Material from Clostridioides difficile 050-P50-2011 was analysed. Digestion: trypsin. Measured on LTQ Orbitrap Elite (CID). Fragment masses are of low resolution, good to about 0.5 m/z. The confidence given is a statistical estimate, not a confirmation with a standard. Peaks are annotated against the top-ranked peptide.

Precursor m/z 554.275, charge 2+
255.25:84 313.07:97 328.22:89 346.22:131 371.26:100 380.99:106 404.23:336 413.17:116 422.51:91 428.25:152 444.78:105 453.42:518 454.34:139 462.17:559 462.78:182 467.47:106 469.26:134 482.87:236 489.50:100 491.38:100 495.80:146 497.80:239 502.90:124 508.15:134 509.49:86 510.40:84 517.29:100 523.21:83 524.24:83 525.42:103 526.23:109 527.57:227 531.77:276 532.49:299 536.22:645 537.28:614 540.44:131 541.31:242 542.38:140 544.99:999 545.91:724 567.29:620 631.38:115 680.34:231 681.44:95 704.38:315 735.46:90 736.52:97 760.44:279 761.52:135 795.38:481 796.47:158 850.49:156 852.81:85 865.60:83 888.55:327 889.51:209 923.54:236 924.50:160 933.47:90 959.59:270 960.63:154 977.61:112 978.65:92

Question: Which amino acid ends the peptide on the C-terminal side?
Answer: Arginine, written R.

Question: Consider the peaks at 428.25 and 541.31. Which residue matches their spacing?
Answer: Spacing 113.06 -> leucine or isoleucine (L/I), residue mass 113.08.

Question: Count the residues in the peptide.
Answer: It contains 9 residues.

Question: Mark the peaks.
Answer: 313.07 [b3], 404.23 [y3], 428.25 [b4], 462.17 [y7^2+], 497.80 [y8^2+], 524.24 [b5-NH3], 541.31 [b5], 544.99 [precursor-H2O^2+], 567.29 [y4], 680.34 [y5], 681.44 [y5 isotope], 704.38 [b6], 795.38 [y6], 796.47 [y6 isotope], 923.54 [y7], 924.50 [y7 isotope], 933.47 [b8]

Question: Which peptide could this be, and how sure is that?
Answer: LAQDLYNDR (99%)

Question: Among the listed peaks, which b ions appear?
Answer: b3, b4, b5, b6 and b8.

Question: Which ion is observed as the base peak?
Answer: m/z 544.99 is due to precursor-H2O^2+, that is, the whole peptide after loss of water.

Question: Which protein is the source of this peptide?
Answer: Calcium-binding adhesion protein (SAMEA1402399_00753, A0AB74Q8X4), residues 953 to 961; number of other genes with the same peptide: 6.